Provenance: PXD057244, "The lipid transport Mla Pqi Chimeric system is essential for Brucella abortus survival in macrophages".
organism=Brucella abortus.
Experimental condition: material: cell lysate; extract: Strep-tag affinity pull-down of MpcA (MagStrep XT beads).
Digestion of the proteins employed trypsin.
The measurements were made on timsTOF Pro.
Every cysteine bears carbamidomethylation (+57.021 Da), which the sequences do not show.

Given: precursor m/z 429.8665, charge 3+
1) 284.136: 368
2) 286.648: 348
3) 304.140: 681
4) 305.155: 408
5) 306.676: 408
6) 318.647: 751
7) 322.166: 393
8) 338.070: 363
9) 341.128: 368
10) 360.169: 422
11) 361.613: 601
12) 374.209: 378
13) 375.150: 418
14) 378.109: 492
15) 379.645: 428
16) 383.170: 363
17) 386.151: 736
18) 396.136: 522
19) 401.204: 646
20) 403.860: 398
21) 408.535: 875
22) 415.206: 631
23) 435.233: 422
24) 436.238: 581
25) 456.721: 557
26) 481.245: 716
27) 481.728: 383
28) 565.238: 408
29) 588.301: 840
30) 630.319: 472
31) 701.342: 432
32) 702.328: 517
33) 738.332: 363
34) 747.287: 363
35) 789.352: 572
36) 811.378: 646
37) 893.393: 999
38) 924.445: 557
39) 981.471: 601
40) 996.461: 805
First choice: HTM(+15.99)LHEQM(+15.99)TK (0.98)
Share of listed intensity explained: 26%; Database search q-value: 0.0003; Protein match: Citrate synthase (gltA, Q57CZ1); Residues: 111-120; Protein's organism: Brucella abortus; Measured neutral mass: 1286.578 Da; Order taken from the database: H1-M3, M8-K10
Fragment ions:
y6: 789.35
b3: 386.15
b5++: 318.65
b6++: 383.17
b7: 893.39
y5-CH4SO: 588.30
b4-CH4SO: 435.23
precursor-CH4SO+++: 408.54